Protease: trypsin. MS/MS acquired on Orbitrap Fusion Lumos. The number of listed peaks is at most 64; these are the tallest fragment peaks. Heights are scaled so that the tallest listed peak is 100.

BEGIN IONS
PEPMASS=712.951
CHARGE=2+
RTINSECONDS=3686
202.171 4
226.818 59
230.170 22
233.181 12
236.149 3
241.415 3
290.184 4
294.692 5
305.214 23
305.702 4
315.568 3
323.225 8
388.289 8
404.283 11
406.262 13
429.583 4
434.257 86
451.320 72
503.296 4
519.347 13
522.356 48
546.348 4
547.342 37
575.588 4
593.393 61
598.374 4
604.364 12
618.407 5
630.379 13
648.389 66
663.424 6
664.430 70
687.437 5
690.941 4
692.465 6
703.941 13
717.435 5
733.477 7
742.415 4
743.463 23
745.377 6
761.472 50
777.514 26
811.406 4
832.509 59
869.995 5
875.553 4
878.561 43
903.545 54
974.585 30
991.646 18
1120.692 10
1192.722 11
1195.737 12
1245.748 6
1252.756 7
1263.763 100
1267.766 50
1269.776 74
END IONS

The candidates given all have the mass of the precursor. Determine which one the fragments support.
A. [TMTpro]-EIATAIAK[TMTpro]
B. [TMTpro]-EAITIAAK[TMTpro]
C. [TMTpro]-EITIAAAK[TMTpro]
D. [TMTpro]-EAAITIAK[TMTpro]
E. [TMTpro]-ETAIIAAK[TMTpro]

C. Matched ions (b and y): 8 for A, 8 for B, 14 for C, 6 for D and 8 for E.

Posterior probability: 99%
Assigned peaks:
cleaved tag: 305.214
a1: 406.262
b1: 434.257
y1: 451.320
a2: 519.347
y2: 522.356
b2: 547.342
y3: 593.393
b3-H2O: 630.379
b3: 648.389
y4: 664.430
prec-H2O^2+: 703.941
a4: 733.477
b4-H2O: 743.463
b4: 761.472
y5: 777.514
b5: 832.509
a6: 875.553
y6: 878.561
b6: 903.545
b7: 974.585
y7: 991.646